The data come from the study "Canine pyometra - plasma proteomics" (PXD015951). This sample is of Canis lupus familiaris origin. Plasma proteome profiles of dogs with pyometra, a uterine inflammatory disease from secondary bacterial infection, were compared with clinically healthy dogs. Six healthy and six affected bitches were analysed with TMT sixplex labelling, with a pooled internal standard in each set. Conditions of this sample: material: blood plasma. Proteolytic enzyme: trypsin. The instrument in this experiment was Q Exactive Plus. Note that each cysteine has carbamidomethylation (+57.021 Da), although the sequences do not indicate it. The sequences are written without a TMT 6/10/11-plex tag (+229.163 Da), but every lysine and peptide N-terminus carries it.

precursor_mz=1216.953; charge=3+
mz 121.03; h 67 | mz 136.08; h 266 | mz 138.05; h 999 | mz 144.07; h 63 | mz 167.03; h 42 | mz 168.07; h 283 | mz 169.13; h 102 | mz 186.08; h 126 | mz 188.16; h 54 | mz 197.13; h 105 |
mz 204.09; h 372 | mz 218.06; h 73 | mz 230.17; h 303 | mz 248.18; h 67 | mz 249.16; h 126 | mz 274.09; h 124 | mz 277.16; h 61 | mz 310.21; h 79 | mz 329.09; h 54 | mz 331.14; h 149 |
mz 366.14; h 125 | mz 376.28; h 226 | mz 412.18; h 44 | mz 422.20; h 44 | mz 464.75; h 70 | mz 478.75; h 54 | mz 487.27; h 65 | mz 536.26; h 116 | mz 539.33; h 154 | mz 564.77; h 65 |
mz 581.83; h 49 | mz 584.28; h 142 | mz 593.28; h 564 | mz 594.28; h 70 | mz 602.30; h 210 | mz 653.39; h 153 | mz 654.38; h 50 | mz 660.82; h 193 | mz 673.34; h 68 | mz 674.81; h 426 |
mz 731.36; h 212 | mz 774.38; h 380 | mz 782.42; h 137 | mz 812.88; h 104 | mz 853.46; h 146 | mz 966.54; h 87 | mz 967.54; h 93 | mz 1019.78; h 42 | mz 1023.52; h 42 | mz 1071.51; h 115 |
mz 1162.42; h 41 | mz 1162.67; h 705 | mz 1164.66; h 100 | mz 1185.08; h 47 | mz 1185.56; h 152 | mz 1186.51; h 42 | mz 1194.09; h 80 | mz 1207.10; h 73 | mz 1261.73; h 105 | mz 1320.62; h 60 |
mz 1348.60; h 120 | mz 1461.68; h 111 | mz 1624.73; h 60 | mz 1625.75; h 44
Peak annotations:
- y1+ +K, 376.28
- y2+ +Y, 539.33
- y3+ +N, 653.39
- y4+ +E, 782.42
- y5+ +A, 853.46
- y6+ +L, 966.54
- y8+ +PV, 1162.67
- y8++, 581.83
- y9+ +V, 1261.73
- b3+ +GEA, 487.27
- b4+ +D, 602.30
- b5+ +A, 673.34
- b9-CH4SO+, 1071.51
- b11-CH4SO+, 1185.56
- internal LVP, 310.21
- internal CGL, 331.14
- Y immonium, 136.08
- whole tag, 230.17
Peptide call: GEADAM(ox)SLDGGYIYIAGQCGLVPVLAENYK
Match probability: 0.90
Modified residues: oxidation on M6
Formula: C156[13C]8H256N36[15N]2O51S2
Bond coverage: 11 of 29